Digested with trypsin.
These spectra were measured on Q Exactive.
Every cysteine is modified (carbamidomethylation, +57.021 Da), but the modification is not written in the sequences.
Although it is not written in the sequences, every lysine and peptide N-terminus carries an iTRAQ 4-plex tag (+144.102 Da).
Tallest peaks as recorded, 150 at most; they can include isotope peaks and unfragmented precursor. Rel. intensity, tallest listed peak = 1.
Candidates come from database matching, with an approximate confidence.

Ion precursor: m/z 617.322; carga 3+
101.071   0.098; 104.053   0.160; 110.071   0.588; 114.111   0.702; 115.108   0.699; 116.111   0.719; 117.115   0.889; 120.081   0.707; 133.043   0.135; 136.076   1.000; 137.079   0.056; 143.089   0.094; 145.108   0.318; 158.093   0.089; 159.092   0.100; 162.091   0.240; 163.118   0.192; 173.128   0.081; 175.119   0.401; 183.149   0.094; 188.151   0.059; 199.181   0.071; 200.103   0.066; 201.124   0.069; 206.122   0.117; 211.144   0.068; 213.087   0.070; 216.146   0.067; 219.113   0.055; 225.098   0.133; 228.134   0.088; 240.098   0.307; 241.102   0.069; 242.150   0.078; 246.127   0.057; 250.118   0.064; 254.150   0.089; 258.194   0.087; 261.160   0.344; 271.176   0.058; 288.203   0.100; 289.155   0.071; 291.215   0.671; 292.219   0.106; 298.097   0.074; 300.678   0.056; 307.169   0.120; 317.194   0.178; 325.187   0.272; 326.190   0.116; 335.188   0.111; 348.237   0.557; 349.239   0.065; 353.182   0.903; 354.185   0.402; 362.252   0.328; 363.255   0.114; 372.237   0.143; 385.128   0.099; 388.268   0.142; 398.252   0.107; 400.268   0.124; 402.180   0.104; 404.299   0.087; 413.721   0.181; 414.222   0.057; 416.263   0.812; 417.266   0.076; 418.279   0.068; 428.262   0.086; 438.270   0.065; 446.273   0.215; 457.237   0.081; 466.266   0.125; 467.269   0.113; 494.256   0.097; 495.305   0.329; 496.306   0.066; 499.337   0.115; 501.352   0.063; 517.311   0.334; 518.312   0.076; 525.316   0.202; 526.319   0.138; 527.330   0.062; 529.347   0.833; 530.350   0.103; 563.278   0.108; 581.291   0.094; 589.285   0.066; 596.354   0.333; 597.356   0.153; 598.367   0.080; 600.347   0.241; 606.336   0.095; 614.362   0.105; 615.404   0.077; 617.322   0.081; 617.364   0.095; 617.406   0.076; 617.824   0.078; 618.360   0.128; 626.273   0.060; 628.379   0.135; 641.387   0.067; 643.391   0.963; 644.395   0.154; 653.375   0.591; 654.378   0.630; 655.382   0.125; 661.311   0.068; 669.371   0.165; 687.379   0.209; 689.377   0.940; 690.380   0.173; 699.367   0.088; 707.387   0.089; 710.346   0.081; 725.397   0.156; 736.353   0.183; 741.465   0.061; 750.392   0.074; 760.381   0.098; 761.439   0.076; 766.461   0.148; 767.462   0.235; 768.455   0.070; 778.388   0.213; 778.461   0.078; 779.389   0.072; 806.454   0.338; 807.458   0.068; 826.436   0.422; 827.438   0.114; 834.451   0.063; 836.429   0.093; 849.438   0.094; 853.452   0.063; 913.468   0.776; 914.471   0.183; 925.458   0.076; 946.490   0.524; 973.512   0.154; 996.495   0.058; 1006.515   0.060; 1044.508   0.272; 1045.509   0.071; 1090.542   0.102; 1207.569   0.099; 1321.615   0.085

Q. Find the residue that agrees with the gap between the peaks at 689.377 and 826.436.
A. Peak-to-peak difference 137.059; matches histidine (H), residue mass 137.059.

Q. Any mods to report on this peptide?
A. No.

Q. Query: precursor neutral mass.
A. 1848.944 Da, which is the difference m/z − 1.00728 multiplied by 3.

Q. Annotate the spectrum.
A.
- 175.12: y1 +R
- 288.20: y2 +I
- 689.38: y5 +CIQ
- 826.44: y6 +H
- 413.72: y6(2+)
- 913.47: y7 +S
- 457.24: y7(2+)
- 1044.51: y8 +M
- 1207.57: y9 +Y
- 216.15: b1 +A
- 317.19: b2 +T
- 416.26: b3 +V
- 529.35: b4 +L
- 643.39: b5 +N
- 806.45: b6 +Y
- 581.29: b9(2+) +MSH
- 1321.62: b10 +C
- 661.31: b10(2+)
- 158.09: y1-17
- 271.18: y2-17
- 398.25: b3-18
- 1006.52: b8-18
- 188.15: a1
- 388.27: a3
- 501.35: a4
- 778.46: a6
- 617.32: prec(3+)
- 385.13: internal SHC
- 402.18: internal CIQ
- 101.07: immonium Q
- 104.05: immonium M
- 110.07: immonium H
- 133.04: immonium C(cam)
- 136.08: immonium Y
- 145.11: intact tag
- 114.11: reporter ion
- 115.11: reporter ion
- 116.11: reporter ion
- 117.12: reporter ion
- 137.08: immonium Y M+1
- 414.22: y6(2+) M+1
- 417.27: b3 M+1
- 530.35: b4 M+1
- 644.40: b5 M+1
- 690.38: y5 M+1
- 807.46: b6 M+1
- 827.44: y6 M+1
- 914.47: y7 M+1
- 1045.51: y8 M+1

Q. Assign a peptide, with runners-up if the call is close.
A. ATVLNYMSHCIQIR
Match probability: 0.98

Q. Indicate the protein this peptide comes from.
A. Pregnancy zone protein (Pzp, Q61838), residues 824 to 837.